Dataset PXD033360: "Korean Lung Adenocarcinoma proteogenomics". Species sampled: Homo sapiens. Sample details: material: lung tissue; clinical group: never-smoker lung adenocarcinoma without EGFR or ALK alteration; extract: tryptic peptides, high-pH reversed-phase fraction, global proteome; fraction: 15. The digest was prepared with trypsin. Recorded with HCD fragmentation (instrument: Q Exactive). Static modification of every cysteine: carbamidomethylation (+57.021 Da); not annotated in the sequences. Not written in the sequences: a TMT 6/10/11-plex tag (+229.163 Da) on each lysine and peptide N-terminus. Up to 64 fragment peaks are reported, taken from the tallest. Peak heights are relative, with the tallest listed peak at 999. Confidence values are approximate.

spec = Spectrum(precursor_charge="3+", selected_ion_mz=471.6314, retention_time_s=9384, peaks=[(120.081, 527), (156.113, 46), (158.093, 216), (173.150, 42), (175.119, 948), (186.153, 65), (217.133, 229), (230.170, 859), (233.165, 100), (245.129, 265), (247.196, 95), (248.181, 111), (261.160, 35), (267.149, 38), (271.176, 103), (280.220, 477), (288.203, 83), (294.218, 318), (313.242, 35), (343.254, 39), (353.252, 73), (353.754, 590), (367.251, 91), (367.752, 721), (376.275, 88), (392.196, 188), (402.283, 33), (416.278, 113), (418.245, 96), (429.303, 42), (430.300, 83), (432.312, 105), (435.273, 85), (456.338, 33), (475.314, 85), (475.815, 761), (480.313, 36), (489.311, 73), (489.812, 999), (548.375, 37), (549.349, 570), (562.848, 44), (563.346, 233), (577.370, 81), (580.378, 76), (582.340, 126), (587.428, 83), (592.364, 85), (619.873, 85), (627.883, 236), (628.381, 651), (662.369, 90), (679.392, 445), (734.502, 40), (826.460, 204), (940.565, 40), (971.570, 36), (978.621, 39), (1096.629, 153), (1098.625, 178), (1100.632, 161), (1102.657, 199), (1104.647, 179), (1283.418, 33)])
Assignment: KFPFFLR [0.99]
Modified residues: only the fixed ones; Chemical formula: C66[13C]8H111N13[15N]2O12; Monoisotopic mass: 1411.8746 Da; Error: -1.6 ppm; Intensity explained: 55%; Bond coverage: 6 of 6; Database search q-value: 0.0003; Stretches of unproven order: none
Annotated peaks: 120.081 is imm. F, 158.093 is y1-NH3, 175.119 is y1, 217.133 is int FP-CO, 230.170 is cleaved tag, 233.165 is int FL-CO, 245.129 is int FP, 261.160 is int FL, 271.176 is y2-NH3, 288.203 is y2, 294.218 is b1++, 367.752 is b2++, 392.196 is int FPF, 416.278 is b3++, 418.245 is y3-NH3, 435.273 is y3, 489.812 is b4++, 563.346 is b5++, 582.340 is y4, 587.428 is b1, 662.369 is y5-NH3, 679.392 is y5, 734.502 is b2, 826.460 is y6, 978.621 is b4